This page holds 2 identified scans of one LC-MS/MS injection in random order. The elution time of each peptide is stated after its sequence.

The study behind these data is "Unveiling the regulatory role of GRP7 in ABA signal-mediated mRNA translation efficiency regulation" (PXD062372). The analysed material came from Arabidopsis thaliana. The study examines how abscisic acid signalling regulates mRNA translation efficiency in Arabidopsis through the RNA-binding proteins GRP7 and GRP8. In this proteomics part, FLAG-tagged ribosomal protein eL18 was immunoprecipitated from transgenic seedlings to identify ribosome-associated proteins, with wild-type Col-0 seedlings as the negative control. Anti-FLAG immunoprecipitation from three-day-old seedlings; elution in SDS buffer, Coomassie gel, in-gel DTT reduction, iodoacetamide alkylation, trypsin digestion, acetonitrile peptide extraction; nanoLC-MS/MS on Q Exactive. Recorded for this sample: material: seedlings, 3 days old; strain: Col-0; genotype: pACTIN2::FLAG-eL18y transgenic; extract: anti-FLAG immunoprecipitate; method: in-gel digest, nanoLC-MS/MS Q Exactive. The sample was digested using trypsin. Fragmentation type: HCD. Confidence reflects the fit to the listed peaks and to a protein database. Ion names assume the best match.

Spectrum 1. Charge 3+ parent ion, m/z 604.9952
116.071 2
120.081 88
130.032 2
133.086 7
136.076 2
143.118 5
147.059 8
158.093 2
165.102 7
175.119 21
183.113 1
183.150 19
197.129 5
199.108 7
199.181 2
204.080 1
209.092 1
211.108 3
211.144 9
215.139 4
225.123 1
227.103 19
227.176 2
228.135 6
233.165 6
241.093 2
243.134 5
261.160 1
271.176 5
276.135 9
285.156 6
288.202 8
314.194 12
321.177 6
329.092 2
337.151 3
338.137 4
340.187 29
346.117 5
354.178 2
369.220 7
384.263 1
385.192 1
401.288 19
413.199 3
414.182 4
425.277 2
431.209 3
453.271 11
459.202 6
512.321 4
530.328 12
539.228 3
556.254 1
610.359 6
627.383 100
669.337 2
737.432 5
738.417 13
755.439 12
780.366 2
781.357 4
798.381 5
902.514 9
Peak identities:
  120.081 imm(F)
  158.093 y1-NH3
  175.119 y1
  183.150 int PI-CO
  199.108 int PE-CO
  199.181 int IL-CO
  209.092 int PE-H2O
  211.108 b2-NH3
  211.144 int PI
  215.139 int IE-CO
  225.123 int IE-H2O
  227.103 int PE
  227.176 int IL
  228.135 b2
  233.165 int LF-CO
  243.134 int IE
  261.160 int LF
  271.176 y2-NH3
  276.135 int FQ
  285.156 b3
  288.202 y2
  314.194 y5²⁺
  340.187 int PIE
  346.117 int NGC(+71.04)
  369.220 y6-H2O²⁺
  384.263 y3-NH3
  385.192 int C(+71.04)PI
  401.288 y3
  431.209 a4
  453.271 int PIEL
  459.202 b4
  512.321 y4-H2O
  530.328 y4
  539.228 b5-NH3
  556.254 b5
  610.359 y5-NH3
  627.383 y5
  669.337 b6
  737.432 y6-H2O
  738.417 y6-NH3
  755.439 y6
  780.366 b7-H2O
  781.357 b7-NH3
  798.381 b7
  902.514 y7
Best hit: LNGC(+71.04)PIELFQPEILR (0.90)
tR = 67.4 min

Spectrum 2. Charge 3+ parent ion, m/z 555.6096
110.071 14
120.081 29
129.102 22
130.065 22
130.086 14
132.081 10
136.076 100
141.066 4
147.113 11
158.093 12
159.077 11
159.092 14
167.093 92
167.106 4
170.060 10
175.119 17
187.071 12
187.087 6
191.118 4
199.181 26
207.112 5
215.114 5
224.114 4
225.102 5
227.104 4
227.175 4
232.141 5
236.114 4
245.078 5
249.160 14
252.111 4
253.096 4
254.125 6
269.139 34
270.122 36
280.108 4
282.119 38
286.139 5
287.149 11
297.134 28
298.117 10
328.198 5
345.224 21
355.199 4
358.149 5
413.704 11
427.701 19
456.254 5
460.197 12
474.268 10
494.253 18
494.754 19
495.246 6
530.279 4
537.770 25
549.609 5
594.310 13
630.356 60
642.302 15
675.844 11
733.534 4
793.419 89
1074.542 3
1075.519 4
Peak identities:
  110.071 imm(H)
  136.076 imm(Y)
  158.093 y1-NH3
  159.092 imm(W)
  175.119 y1
  215.114 y2-NH3
  232.141 y2
  254.125 int SH(+57.02)-CO
  282.119 int SH(+57.02)
  286.139 int GVE
  287.149 a2
  297.134 b2-H2O
  298.117 b2-NH3
  328.198 y3-NH3
  345.224 y3
  358.149 int H(+57.02)Y
  427.701 b6-H2O²⁺
  456.254 y4-H2O
  460.197 b3-H2O
  474.268 y4
  494.253 y8²⁺
  494.754 y8²⁺ M+1
  537.770 y9²⁺
  549.609 p-H2O³⁺
  594.310 y10²⁺
  630.356 y6
  675.844 y11²⁺
  793.419 y7
  1074.542 y9
Best hit: QWYLSH(+57.02)YGVELGR (0.90)
tR = 47.7 min